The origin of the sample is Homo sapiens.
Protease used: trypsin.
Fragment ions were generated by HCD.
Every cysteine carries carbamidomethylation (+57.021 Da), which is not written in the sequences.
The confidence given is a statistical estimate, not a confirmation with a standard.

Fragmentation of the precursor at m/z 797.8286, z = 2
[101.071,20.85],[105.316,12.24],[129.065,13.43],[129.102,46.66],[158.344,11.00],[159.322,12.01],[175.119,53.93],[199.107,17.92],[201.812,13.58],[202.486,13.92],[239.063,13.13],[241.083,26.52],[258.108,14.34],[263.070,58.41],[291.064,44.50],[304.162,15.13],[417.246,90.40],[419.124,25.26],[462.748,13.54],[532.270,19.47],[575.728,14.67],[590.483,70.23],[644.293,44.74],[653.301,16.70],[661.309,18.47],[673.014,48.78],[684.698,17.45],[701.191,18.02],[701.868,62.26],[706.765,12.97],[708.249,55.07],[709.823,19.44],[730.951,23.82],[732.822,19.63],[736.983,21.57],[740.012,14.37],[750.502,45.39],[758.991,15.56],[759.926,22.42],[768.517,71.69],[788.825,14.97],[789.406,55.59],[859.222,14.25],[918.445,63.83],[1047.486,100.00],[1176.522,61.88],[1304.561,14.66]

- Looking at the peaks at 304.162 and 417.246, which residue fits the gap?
  Difference 113.084, in line with leucine or isoleucine (L/I) (residue mass 113.084).

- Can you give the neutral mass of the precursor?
  1593.643 Da, calculated as (m/z − 1.00728) × 2.

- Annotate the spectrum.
  y1 = 175.119; y2 = 304.162; y3 = 417.246; b3 = 419.124; y4 = 532.270; y5-NH3 = 644.293; y10^2 = 653.301; y5 = 661.309; prec-H2O^2 = 788.825; y6 = 789.406; y7 = 918.445; y8 = 1047.486; y9 = 1176.522

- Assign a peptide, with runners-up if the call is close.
  CEQ(+0.98)EEEKEDLER [confident]

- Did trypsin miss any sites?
  Yes: after K7 (1 in all).

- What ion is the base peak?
  At m/z 1047.486: y8, corresponding to the last 8 residues (EEKEDLER), charge 1+.